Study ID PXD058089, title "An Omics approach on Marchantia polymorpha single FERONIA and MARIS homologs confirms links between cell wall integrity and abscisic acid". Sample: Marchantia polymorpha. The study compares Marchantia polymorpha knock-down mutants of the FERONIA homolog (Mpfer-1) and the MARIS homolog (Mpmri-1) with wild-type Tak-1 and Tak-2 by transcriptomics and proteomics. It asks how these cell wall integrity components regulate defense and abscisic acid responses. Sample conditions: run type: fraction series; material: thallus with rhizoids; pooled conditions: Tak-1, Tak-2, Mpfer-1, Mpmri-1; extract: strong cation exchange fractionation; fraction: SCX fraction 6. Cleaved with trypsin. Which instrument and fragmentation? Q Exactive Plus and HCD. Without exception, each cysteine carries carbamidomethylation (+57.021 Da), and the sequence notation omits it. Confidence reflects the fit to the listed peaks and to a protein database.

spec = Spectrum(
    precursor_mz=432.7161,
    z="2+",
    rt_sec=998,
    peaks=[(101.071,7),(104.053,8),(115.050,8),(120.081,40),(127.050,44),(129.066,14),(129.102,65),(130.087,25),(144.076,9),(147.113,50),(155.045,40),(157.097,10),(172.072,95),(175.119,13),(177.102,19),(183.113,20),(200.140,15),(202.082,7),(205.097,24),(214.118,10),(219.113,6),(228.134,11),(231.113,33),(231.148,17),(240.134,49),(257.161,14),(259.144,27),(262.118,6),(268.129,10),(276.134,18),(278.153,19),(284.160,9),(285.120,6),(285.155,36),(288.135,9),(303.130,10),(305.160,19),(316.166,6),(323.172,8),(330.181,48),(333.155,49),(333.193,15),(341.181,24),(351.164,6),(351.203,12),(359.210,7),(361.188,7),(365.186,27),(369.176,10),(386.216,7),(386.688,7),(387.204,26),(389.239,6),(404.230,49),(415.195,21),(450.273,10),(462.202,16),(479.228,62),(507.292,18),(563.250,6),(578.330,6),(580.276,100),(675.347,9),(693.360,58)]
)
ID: GNLTNSMK (secure)
Chemical formula: C34H61N11O13S
Calculated mass: 863.4171 Da
Precursor error: +0.6 ppm
Share of listed intensity explained: 51%
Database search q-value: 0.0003
Protein: Dihydrolipoyl dehydrogenase (AXG93_369s1030, A0A176VSI1)
Residues: 187-194
Species: Marchantia polymorpha
Neutral mass: 863.418 Da
Identified fragments: 580.276 is y5, 172.072 is b2, 129.102 is y1-18, 479.228 is y4, 693.360 is y6, 147.113 is y1, 155.045 is b2-17, 285.155 is b3, 231.113 is y4-18(2+), 365.186 is y3, 130.087 is y1-17, 278.153 is y2, 462.202 is y4-17, 200.140 is int NL-28, 257.161 is a3, 228.134 is int NL, 268.129 is b3-17, 303.130 is int TNS, 369.176 is b4-17, 675.347 is y6-18, 144.076 is a2, 104.053 is imm(M), 202.082 is int NS, 563.250 is y5-17, 285.120 is int TNS-18